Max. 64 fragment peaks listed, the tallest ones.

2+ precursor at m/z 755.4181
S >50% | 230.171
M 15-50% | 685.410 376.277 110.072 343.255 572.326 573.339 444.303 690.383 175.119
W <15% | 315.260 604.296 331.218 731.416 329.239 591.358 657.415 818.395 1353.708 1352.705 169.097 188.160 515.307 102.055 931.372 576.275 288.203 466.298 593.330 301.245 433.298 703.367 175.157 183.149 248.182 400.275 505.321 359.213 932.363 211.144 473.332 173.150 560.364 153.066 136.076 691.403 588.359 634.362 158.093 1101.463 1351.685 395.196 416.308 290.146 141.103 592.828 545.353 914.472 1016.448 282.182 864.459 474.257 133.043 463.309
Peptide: (tmt)-TLAMTEEEK(tmt)
Certainty: strong
Elemental formula: C59[13C]8H114N12[15N]2O22S | Monoisotopic mass: 1508.8162 Da | Intensity explained: 28% | Protein: Elongation factor Tu, mitochondrial (TUFM, P49411) | Protein positions: 442-450 | Specificity: one end was not made by the enzyme | Order not fixed by the main ion series: A3-M4, T5-E6
Fragment assignments:
102.055 → imm E
230.171 → cleaved tag
331.218 → b1
376.277 → y1
416.308 → a2
444.303 → b2
505.321 → y2
634.362 → y3
864.459 → y5

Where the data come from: The sample was sourced from Homo sapiens. Recorded for this sample: run type: fraction series; material: synovial tissue; mixed groups: rheumatoid arthritis pools and osteoarthritis pools; extract: high pH reversed-phase peptide fraction. enzyme=trypsin. Acquisition: HCD on Q Exactive.